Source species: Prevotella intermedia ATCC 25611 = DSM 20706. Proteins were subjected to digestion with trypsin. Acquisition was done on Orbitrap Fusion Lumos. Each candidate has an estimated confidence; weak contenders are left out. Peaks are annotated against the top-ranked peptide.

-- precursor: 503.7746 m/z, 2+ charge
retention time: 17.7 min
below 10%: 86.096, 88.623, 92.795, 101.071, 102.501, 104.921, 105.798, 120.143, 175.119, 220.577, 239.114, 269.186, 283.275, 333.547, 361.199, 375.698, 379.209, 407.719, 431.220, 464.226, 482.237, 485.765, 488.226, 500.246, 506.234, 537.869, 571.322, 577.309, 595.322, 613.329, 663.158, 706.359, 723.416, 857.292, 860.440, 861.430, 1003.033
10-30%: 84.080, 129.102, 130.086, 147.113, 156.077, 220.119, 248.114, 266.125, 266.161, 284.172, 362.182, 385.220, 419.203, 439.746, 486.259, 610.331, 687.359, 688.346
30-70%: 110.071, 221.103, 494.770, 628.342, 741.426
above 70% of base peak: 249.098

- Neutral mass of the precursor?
  With 1.00728 as the proton mass, (m/z − 1.00728) × 2 = 1005.535 Da.

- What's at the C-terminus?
  K, that is, lysine.

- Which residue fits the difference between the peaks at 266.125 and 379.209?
  gap=113.084; residue=leucine or isoleucine (L/I); residue mass=113.084

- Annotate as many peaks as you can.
  m/z 249.098: b2-NH3
m/z 741.426: y7
m/z 494.770: prec-H2O++
m/z 110.071: H immonium
m/z 628.342: y6
m/z 221.103: internal TH-H2O
m/z 248.114: b2-H2O
m/z 129.102: y1-H2O
m/z 284.172: y2
m/z 266.125: b2
m/z 147.113: y1
m/z 266.161: y2-H2O
m/z 362.182: b3-NH3
m/z 84.080: K-NH3 immonium
m/z 130.086: y1-NH3
m/z 439.746: y8++
m/z 610.331: y6-H2O
m/z 419.203: b4-NH3
m/z 385.220: y3
m/z 379.209: b3
m/z 239.114: internal TH
m/z 571.322: y5
m/z 86.096: L/I immonium
m/z 361.199: b3-H2O
m/z 101.071: a1
m/z 723.416: y7-H2O
m/z 860.440: b8
m/z 706.359: b7-NH3
m/z 506.234: b5-NH3

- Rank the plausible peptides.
  #1 QHLGSVTHK, 99%